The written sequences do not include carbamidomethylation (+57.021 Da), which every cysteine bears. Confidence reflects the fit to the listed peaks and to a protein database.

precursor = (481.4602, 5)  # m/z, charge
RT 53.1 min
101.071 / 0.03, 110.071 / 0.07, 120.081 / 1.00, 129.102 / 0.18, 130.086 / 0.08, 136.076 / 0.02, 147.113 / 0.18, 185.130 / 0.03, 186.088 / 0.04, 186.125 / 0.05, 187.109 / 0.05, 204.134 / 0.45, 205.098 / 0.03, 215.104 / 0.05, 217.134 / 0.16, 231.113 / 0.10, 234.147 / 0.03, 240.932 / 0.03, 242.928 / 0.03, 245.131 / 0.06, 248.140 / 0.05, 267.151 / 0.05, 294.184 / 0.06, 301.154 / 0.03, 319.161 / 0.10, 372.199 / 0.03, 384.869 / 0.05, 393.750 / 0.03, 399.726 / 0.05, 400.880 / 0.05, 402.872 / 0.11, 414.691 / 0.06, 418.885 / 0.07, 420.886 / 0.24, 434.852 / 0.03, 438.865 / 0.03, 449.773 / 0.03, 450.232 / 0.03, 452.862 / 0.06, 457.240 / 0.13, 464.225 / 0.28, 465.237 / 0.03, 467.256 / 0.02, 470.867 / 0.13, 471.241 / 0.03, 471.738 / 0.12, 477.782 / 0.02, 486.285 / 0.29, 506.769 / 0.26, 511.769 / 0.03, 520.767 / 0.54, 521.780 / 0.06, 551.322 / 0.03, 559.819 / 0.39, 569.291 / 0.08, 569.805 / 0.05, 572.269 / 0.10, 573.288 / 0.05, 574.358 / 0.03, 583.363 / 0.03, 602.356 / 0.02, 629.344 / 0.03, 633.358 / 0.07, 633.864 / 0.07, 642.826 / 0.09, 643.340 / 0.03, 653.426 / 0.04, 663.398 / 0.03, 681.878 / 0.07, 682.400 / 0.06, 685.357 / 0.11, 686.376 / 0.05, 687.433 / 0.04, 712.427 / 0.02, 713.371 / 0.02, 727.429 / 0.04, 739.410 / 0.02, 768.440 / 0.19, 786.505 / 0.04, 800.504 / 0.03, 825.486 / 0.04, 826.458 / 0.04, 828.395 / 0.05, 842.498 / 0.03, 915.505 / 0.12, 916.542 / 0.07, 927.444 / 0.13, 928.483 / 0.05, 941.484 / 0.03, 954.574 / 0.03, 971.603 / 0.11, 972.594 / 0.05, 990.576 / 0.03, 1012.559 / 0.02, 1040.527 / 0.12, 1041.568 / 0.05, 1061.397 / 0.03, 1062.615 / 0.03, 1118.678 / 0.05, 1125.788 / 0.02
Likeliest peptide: VDSHFRQGIPFFGQVRLVDGK isolated at M+1 (good)
Mods: none | Formula: C110H168N32O29 | Bond coverage: 10 of 20 | Observed mass: 2402.265 Da (M+1 peak) | Residues the ladder does not order: V1-D2, S3-G8, G13-Q14, V15-V18
Fragment annotation: imm(F) 120.081, b9^2+ 520.767, y2 204.134, y10^2+ 559.819, y9^2+ 486.285, b8^2+ 464.225, y1-H2O 129.102, y1 147.113, internal-PF-CO 217.134, b8 927.444, b9 1040.527, y3 319.161, b11^2+ 642.826, b10^2+ 569.291, y1-NH3 130.086, imm(H) 110.071, y11^2+ isotope 633.864, y11^2+ 633.358, y12^2+ 681.878, internal-PF 245.131, a2 187.109, y2-H2O 186.125, b2 215.104, internal-QG 186.088, imm(Q) 101.071, y7^2+ 393.750, internal-FG 205.098, y3-H2O 301.154

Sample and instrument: The material is from Homo sapiens. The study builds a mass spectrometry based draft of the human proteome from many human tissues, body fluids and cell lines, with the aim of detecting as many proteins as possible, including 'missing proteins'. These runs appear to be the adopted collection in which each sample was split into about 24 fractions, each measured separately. Proteolysis: trypsin. Precursors were fragmented using HCD.